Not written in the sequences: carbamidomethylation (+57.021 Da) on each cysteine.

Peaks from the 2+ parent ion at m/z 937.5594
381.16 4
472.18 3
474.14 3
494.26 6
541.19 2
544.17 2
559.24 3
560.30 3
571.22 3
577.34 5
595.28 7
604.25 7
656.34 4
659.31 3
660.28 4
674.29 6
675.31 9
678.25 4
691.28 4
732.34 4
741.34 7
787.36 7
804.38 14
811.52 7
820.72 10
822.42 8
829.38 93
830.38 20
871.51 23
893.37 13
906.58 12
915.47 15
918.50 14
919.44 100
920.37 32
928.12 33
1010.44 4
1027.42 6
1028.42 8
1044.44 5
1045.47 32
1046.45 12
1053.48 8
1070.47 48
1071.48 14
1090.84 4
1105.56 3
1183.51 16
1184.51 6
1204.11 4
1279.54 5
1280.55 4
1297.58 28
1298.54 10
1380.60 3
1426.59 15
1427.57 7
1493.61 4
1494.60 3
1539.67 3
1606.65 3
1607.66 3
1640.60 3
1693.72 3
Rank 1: K(+4.03)TTIENIQLPHTLLSR(+6.02) [confident]
Mods: a SILAC label on K1 and a heavy SILAC label on R16; Monoisotopic mass: 1873.1030 Da; Backbone bonds with an ion: 13 of 15; Protein match: DNA replication licensing factor MCM4 (MCM4, P33991); Residues: 628-643; Organism: Homo sapiens; Measured neutral mass: 1873.104 Da; Order not fixed by the main ion series: Q8-L9, L14-S15
Ions assigned: 381.16 y3, 494.26 y4, 559.24 b5-H2O, 595.28 y5, 674.29 b6-NH3, 691.28 b6, 732.34 y6, 787.36 b7-NH3, 804.38 b7, 820.72 y14²⁺, 829.38 y7, 830.38 y7 M+1, 871.51 y15²⁺, 915.47 b8-NH3, 928.12 parent-H2O²⁺, 1027.42 b9-H2O, 1028.42 b9-NH3, 1045.47 b9, 1046.45 b9 M+1, 1053.48 y9-NH3, 1070.47 y9, 1071.48 y9 M+1, 1183.51 y10, 1184.51 y10 M+1, 1279.54 b11, 1297.58 y11, 1298.54 y11 M+1, 1380.60 b12, 1426.59 y12, 1427.57 y12 M+1, 1493.61 b13, 1494.60 b13 M+1, 1539.67 y13, 1693.72 b15

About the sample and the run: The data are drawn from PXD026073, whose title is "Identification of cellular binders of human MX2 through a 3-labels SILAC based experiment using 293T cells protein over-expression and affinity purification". The sample was obtained from Homo sapiens. Sample conditions: strain: 293T; material: cell lysate; extract: streptavidin affinity purification. Enzymatic digestion was performed using trypsin. The mass spectrometer used for acquisition was LTQ Orbitrap Velos. Fragment tolerance: 0.5 m/z.